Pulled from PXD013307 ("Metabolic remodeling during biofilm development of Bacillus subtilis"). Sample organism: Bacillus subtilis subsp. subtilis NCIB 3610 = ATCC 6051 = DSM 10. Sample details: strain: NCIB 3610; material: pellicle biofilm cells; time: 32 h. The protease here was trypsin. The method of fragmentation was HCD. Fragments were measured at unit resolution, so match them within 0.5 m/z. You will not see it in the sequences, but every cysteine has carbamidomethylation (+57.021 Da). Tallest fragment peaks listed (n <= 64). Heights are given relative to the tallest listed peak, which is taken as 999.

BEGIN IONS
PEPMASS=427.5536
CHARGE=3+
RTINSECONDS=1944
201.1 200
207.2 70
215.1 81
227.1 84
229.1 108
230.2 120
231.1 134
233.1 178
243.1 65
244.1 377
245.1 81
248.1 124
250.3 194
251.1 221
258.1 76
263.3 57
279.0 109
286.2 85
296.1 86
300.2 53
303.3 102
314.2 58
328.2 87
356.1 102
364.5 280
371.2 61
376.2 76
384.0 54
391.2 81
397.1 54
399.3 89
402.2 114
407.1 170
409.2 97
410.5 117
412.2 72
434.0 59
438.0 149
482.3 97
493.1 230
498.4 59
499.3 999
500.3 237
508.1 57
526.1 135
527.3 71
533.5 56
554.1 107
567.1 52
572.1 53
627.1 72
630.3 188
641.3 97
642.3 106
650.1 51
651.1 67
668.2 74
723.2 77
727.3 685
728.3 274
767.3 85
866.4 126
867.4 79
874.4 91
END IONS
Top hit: YDQFPMPVKR
How sure: 99%
Modifications: none; Monoisotopic mass: 1279.6383 Da; Cleavages seen: 7 of 9; From protein: Phenolic acid decarboxylase (bsdC, P94405); Location: 96-105
Matched peaks: y4 2+ at 250.3 | a2 at 251.1 | b2 at 279.0 | y2-NH3 at 286.2 | y2 at 303.3 | y6 2+ at 364.5 | y3 at 402.2 | b3 at 407.1 | y4-NH3 at 482.3 | y4 at 499.3 | y4 iso1 at 500.3 | b4 at 554.1 | y5 at 630.3 | b5 at 651.1 | y6 at 727.3 | y6 iso1 at 728.3 | y7 at 874.4